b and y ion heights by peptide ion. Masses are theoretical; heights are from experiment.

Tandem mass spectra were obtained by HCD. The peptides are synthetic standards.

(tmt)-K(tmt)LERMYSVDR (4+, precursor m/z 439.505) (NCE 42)
175.119 100 (y1)
476.246 34 (y4)
639.310 22 (y5)
415.281 21 (b3^2+)
770.350 15 (y6)
294.218 11 (b1^2+)
329.223 10 (b4^3+)
350.760 10 (b2^2+)
389.214 9 (y3)
290.146 8 (y2)
527.634 6 (b9^3+)
584.793 6 (y9^2+)
463.729 5 (y7^2+)
372.904 3 (b5^3+)
456.269 3 (b7^3+)
829.555 2 (b3)

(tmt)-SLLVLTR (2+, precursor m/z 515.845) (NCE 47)
543.370 100 (b3)
175.119 71 (y1)
430.286 71 (b2)
642.439 36 (b4)
317.202 34 (b1)
276.167 13 (y2)
389.251 10 (y3)
488.319 7 (y4)
601.403 7 (y5)
714.487 5 (y6)
755.523 4 (b5)

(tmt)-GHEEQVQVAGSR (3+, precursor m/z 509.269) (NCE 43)
341.672 100 (b4^2+)
424.251 96 (b2)
277.150 88 (b3^2+)
405.701 83 (b5^2+)
390.210 63 (y4)
212.629 48 (b2^2+)
489.278 40 (y5)
175.119 32 (y1)
617.337 32 (y6)
682.336 32 (b4)
287.192 30 (b1)
553.293 29 (b3)
319.172 28 (y3)
716.405 14 (y7)
810.394 14 (b5)
455.235 7 (b6^2+)
262.151 6 (y2)
844.464 4 (y8)
195.608 2 (y4^2+)
909.463 2 (b6)
973.506 1 (y9)

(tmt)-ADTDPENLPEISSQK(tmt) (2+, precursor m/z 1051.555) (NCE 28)
632.309 100 (b4)
1470.800 52 (y11)
1017.578 38 (y7)
1085.531 23 (b8)
416.234 15 (b2)
678.398 11 (y4)
972.447 11 (b7)
791.482 9 (y5)
591.366 7 (y3)
1130.662 7 (y8)
376.276 6 (y1)
858.404 6 (b6)
1244.705 6 (y9)
517.282 5 (b3)
301.207 4 (b1)
1311.627 4 (b10)
504.334 3 (y2)
1424.711 3 (b11)
1686.875 3 (y13)

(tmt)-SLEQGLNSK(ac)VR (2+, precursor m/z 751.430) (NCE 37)
175.119 100 (y1)
317.202 91 (b1)
559.329 54 (b3)
430.286 40 (b2)
744.409 39 (b5)
531.325 31 (y4)
943.532 25 (y8)
687.387 21 (b4)
815.473 20 (y7)
1058.568 20 (b8)
857.493 19 (b6)
971.536 17 (b7)
274.187 11 (y2)
444.293 10 (y3)
645.368 8 (y5)
1072.575 8 (y9)

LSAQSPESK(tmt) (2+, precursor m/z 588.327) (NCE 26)
689.403 100 (y4)
776.435 47 (y5)
487.251 19 (b5)
345.205 13 (y4^2+)
400.219 9 (b4)
488.269 9 (y7^2+)
388.721 8 (y5^2+)
201.123 7 (b2)
452.750 7 (y6^2+)
463.308 7 (y2)
376.276 6 (y1)
904.494 4 (y6)
531.785 3 (y8^2+)
592.350 3 (y3)

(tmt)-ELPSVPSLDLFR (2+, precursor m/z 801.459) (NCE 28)
1130.620 100 (y10)
472.297 94 (b2)
435.271 64 (y3)
359.213 52 (b1)
755.450 52 (b5)
1167.646 41 (b9)
847.467 35 (y7)
1243.704 27 (y11)
175.119 18 (y1)
1427.798 8 (b11)
656.382 7 (b4)
1280.730 6 (b10)
622.356 4 (y11^2+)
946.536 4 (y8)
1033.568 4 (y9)
1052.619 4 (b8)
322.187 3 (y2)
550.298 3 (y4)
569.350 3 (b3)
565.814 2 (y10^2+)

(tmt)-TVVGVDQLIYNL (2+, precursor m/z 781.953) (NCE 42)
586.376 100 (b4)
800.472 75 (b6)
928.530 75 (b7)
529.355 63 (b3)
685.445 59 (b5)
430.286 54 (b2)
331.218 25 (b1)
1041.614 16 (b8)
246.145 12 (y2)
132.102 3 (y1)
409.208 1 (y3)
1154.698 1 (b9)

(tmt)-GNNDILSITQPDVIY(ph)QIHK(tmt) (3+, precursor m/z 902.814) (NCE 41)
630.304 100 (b4)
513.335 56 (y2)
743.389 51 (b5)
376.276 45 (y1)
943.505 29 (b7)
856.473 25 (b6)
626.419 14 (y3)
515.278 7 (b3)
997.507 7 (y5)
257.171 6 (y2^2+)
401.235 6 (b2)
499.257 6 (y5^2+)
1056.589 6 (b8)
1157.636 6 (b9)
754.477 5 (y4)
287.192 3 (b1)
1285.695 3 (b10)
1110.591 2 (y6)

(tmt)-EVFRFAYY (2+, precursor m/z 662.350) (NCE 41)
458.281 100 (b2)
359.213 70 (b1)
605.350 50 (b3)
381.229 42 (b4^2+)
965.488 27 (y7)
182.081 21 (y1)
345.145 18 (y2)
490.282 11 (b6^2+)
866.420 9 (y6)
454.763 8 (b5^2+)
571.813 5 (b7^2+)
761.451 3 (b4)
979.556 3 (b6)